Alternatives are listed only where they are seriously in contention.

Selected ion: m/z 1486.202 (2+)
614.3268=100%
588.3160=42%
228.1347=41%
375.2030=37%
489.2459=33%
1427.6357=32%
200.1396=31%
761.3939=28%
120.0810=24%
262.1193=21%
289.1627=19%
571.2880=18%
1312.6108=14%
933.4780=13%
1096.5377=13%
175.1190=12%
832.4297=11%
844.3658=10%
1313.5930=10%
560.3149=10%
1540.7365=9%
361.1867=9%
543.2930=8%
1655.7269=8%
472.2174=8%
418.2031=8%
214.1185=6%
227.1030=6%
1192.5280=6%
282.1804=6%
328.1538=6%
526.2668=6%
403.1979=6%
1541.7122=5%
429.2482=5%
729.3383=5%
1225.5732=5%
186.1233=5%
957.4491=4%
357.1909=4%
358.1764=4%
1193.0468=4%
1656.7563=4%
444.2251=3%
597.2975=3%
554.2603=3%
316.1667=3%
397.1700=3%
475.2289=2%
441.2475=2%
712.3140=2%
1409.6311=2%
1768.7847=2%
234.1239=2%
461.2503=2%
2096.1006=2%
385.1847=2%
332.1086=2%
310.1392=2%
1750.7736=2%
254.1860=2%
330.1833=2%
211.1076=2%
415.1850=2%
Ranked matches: {"NLFNVPETSSNLDIN[Deamidated]SEYTAFPVENR": 0.98}
Calculated monoisotopic mass: 2970.3883 Da; Intensity explained: 85%; Cleavages seen: 17 of 25; Source protein: Global transcriptional regulator CodY (codY, P39779); Protein positions: 78-103; Species: Bacillus subtilis; Order taken from the database: N1-L2, P6-L12, P22-V23
Labelled peaks: 614.3268 -> y5+; 588.3160 -> b5+; 228.1347 -> b2+; 375.2030 -> b3+; 489.2459 -> b4+; 1427.6357 -> y12+; 200.1396 -> a2+; 761.3939 -> y6+; 120.0810 -> immonium F; 262.1193 -> int. FN; 289.1627 -> y2+; 571.2880 -> b5-NH3+; 1312.6108 -> y11+; 933.4780 -> y8+; 1096.5377 -> y9+; 175.1190 -> y1+; 832.4297 -> y7+; 560.3149 -> a5+; 1540.7365 -> y13+; 361.1867 -> int. FNV; 1655.7269 -> y14+; 472.2174 -> b4-NH3+; 418.2031 -> y3+; 214.1185 -> int. NV; 227.1030 -> int. PE; 1192.5280 -> y21++; 1225.5732 -> y10+; 186.1233 -> int. NV-CO; 357.1909 -> b3-H2O+; 358.1764 -> b3-NH3+; 597.2975 -> y5-NH3+; 316.1667 -> int. AFP; 1409.6311 -> y12-H2O+; 234.1239 -> int. FN-CO; 461.2503 -> a4+; 332.1086 -> int. N[Deamidated]SE; 211.1076 -> b2-NH3+; 415.1850 -> int. PETS

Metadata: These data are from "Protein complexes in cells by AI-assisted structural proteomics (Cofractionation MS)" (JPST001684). The sample was sourced from Bacillus subtilis subsp. subtilis str. 168. Digestion of the proteins employed trypsin. Instrument = Q Exactive.